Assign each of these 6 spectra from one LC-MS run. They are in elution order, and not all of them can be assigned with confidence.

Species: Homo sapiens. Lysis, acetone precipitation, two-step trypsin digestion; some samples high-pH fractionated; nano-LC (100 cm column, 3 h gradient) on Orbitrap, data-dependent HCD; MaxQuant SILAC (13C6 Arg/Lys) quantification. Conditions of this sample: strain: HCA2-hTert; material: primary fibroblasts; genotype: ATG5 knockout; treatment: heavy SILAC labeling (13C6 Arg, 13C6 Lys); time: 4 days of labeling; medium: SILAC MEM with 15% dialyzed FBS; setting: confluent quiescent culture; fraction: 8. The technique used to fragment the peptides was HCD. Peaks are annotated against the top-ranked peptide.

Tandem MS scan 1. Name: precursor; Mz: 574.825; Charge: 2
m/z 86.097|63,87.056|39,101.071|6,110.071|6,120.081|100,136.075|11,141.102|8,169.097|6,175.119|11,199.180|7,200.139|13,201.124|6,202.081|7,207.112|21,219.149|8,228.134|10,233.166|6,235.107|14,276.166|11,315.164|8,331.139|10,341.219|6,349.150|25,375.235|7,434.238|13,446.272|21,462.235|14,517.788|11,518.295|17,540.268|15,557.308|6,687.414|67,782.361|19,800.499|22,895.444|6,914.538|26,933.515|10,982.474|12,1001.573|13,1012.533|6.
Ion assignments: y1 +R at 175.119, y2 +T at 276.166, y3 +V at 375.235, y4 +A at 446.272, y6 +IQ at 687.414, y7 +L at 800.499, y8 +N at 914.538, y9 +S at 1001.573, b2 +FS at 235.107, b3 +N at 349.150, b4 +L at 462.235, b3-H2O at 331.139, b5-H2O at 557.308, a2 at 207.112, a4 at 434.238, internal NL-CO at 200.139, internal VT at 201.124, internal SN at 202.081, internal NL at 228.134, internal SNL at 315.164, internal NLI at 341.219, imm. L/I at 86.097, imm. N at 87.056, imm. Q at 101.071, imm. F at 120.081
ID: FSNLIQAVTR (confidence 99%)
Mods: none
Formula: C51H85N15O15
From protein: Aminopeptidase N (ANPEP, P15144)
Residues the ladder does not order: I5-Q6

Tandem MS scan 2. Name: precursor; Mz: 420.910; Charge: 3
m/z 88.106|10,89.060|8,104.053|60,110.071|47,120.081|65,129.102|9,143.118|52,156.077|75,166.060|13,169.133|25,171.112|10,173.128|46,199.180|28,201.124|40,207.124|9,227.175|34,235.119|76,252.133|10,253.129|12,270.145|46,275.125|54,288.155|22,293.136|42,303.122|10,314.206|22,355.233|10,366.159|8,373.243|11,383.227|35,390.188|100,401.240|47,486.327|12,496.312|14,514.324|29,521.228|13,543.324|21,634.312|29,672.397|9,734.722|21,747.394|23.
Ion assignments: y1 +H at 156.077, y2 +H at 293.136, y3 +P at 390.188, y4 +M at 521.228, y5 +L at 634.312, y6 +I at 747.394, b2 +LS at 201.124, b3 +S at 288.155, b4 +L at 401.240, b5 +I at 514.324, y2-H2O at 275.125, b3-H2O at 270.145, b4-H2O at 383.227, b5-H2O at 496.312, a2 at 173.128, a4 at 373.243, a5 at 486.327, internal LI-CO at 199.180, internal PH-CO at 207.124, internal LI at 227.175, internal PH at 235.119, internal SLI at 314.206, internal MPH at 366.159, imm. M at 104.053, imm. H at 110.071
ID: LSSLIILMPHH (confidence 99%)
Mods: none
Formula: C58H97N15O14S
From protein: Serpin H1 (SERPINH1, P50454)
Residues the ladder does not order: L1-S2

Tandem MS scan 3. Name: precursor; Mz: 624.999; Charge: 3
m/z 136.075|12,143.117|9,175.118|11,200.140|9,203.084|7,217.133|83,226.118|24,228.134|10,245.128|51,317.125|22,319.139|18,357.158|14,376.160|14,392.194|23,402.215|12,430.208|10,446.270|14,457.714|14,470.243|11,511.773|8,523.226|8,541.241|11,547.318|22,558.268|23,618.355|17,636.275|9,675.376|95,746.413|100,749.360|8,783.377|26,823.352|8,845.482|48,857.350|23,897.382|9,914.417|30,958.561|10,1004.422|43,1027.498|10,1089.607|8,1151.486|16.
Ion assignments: y1 +R at 175.118, y4 +SIA at 446.270, y5 +T at 547.318, y6 +A at 618.355, y7 +G at 675.376, y8 +A at 746.413, y9 +V at 845.482, y10 +L at 958.561, y11 +M at 1089.607, b2 +MA at 203.084, b3 +N at 317.125, b4 +I at 430.208, b5 +Q at 558.268, b7 +PQ at 783.377, b8 +M at 914.417, b9 +L at 1027.498, b5-NH3 at 541.241, a4 at 402.215, internal NI-CO at 200.140, internal QP at 226.118, internal NI at 228.134, internal PQM at 357.158, internal PQML at 470.243
ID: MANIQPQMLVAGATSIAR selected as M+1 (confidence 90%)
Mods: none
Formula: C79H138N24O24S2
From protein: Vinculin (VCL, P18206)
Residues the ladder does not order: M1-A2, P6-Q7, S15-A17

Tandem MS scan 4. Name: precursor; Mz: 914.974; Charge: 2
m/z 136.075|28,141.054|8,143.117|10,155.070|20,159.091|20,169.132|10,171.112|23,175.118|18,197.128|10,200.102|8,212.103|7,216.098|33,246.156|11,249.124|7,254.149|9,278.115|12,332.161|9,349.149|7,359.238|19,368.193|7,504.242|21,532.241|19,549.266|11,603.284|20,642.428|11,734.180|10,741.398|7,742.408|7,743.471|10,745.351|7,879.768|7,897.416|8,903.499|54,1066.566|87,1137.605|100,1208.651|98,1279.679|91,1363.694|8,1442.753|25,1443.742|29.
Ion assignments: y1 +R at 175.118, y2 +A at 246.156, y3 +L at 359.238, y6 +GLL at 642.428, y7 +T at 743.471, y8 +C[Carbamidomethyl] at 903.499, y9 +Y at 1066.566, y10 +A at 1137.605, y11 +A at 1208.651, y12 +A at 1279.679, y13 +Y at 1442.753, b2 +GL at 171.112, b5 +TNY at 549.266, b3-H2O at 254.149, b4-H2O at 368.193, b5-NH3 at 532.241, b6-NH3 at 603.284, b8-NH3 at 745.351, a2 at 143.117, internal TN at 216.098, internal NY at 278.115, internal NYA at 349.149, imm. Y at 136.075
ID: GLTNYAAAYC[Carbamidomethyl]TGLLLAR selected as M+1 (confidence 90%)
Mods: carbamidomethylation on C10
Formula: C81H130N22O24S
From protein: Large ribosomal subunit protein uL18 (RPL5, P46777)
Residues the ladder does not order: G1-L2, T3-N4, G12-L14

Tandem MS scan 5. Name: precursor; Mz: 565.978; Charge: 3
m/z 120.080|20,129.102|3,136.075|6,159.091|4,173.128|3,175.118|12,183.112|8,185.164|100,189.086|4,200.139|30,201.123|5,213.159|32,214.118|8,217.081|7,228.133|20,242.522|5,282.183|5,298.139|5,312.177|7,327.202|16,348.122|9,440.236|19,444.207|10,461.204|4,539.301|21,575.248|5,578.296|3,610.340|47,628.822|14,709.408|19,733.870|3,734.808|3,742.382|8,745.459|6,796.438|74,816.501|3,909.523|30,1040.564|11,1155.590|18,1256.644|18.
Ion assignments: y1 +R at 175.118, y2 +H at 312.177, y3 +Q at 440.236, y4 +V at 539.301, y5 +A at 610.340, y6 +V at 709.408, y7 +S at 796.438, y8 +L at 909.523, y9 +M at 1040.564, y10 +D at 1155.590, y10²⁺ at 578.296, y11 +T at 1256.644, y11²⁺ at 628.822, y13²⁺ +NL at 742.382, b2 +LV at 213.159, b3 +N at 327.202, y13-NH3²⁺ at 733.870, a2 at 185.164, internal LS-CO at 173.128, internal LS-H2O at 183.112, internal TD-CO at 189.086, internal NL-CO at 200.139, internal LS at 201.123, internal VN at 214.118, internal TD at 217.081, internal NL at 228.133, internal TDM at 348.122, internal NLTD at 444.207, internal LTDM at 461.204
ID: LVNLTDMLSVAVQHR (confidence 99%)
Mods: none
Formula: C73H126N22O22S
From protein: Focadhesin (FOCAD, Q5VW36)
Residues the ladder does not order: L1-V2

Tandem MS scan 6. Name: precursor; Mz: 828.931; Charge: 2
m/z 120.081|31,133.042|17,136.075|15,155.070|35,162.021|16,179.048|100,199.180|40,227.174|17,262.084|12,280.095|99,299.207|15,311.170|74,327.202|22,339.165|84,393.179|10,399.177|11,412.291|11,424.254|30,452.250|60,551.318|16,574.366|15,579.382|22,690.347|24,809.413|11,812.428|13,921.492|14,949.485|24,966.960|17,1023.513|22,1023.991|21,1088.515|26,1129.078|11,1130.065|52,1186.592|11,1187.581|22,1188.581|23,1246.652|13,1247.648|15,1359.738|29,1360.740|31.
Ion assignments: y1 +C[Carbamidomethyl] at 179.048, y2 +T at 280.095, y3 +L at 393.179, y6 +PSI at 690.347, y9 +NFH at 1088.515, y10 +V at 1187.581, y2-H2O at 262.084, b4-NH3 at 339.165, b5-NH3 at 452.250, b6-NH3 at 551.318, b8-NH3 at 812.428, b9-NH3 at 949.485, b12-NH3 at 1246.652, b13-NH3 at 1359.738, internal LL-CO at 199.180, internal LL at 227.174, internal LVN at 327.202, internal NFH at 399.177, imm. F at 120.081, imm. C(cam) at 133.042, y10 iso1 at 1188.581, b12-NH3 iso1 at 1247.648, b13-NH3 iso1 at 1360.740
ID: QGGLLVNFHPSILTC[Carbamidomethyl] selected as M+1 (confidence 70%) / Q[Deamidated]GGLLVNFHPSILTC[Carbamidomethyl] (confidence 20%)
From protein: Cullin-associated NEDD8-dissociated protein 1 (CAND1, Q86VP6)